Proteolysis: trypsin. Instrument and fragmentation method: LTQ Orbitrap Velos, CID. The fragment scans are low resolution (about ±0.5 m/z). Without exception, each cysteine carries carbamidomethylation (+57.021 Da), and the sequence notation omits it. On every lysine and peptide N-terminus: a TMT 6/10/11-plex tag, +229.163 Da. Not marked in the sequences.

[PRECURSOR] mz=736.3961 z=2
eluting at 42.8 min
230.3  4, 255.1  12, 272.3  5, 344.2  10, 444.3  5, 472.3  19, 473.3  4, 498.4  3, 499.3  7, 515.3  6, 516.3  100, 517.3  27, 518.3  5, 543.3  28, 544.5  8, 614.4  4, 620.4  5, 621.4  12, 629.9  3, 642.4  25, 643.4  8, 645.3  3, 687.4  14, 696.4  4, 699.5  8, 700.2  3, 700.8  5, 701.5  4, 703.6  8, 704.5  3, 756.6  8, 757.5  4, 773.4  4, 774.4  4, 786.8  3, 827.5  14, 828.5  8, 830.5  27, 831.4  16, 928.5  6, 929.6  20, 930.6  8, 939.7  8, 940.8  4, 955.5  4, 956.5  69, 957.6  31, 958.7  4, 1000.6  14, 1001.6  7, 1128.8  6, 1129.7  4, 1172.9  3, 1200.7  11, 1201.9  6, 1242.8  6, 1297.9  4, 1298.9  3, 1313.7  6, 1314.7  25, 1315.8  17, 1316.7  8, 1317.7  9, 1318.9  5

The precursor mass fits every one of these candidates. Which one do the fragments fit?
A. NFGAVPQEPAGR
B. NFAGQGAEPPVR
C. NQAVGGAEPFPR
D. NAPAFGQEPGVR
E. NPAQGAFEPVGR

Option C. b and y ions that find a matching peak: 3 for A, 3 for B, 18 for C, 3 for D and 5 for E.

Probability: 99%
Identified fragments: 255.1 = y2-NH3, 272.3 = y2, 344.2 = b1, 444.3 = a2, 472.3 = b2, 473.3 = b2 M+1, 498.4 = y4-H2O, 499.3 = y4-NH3, 515.3 = a3, 516.3 = y4, 517.3 = y4 M+1, 543.3 = b3, 544.5 = b3 M+1, 614.4 = a4, 642.4 = b4, 643.4 = b4 M+1, 645.3 = y5, 699.5 = b5, 773.4 = y7, 827.5 = b7, 828.5 = b7 M+1, 830.5 = y8, 831.4 = y8 M+1, 928.5 = a8, 929.6 = y9, 930.6 = y9 M+1, 956.5 = b8, 957.6 = b8 M+1, 1000.6 = y10, 1001.6 = y10 M+1, 1200.7 = b10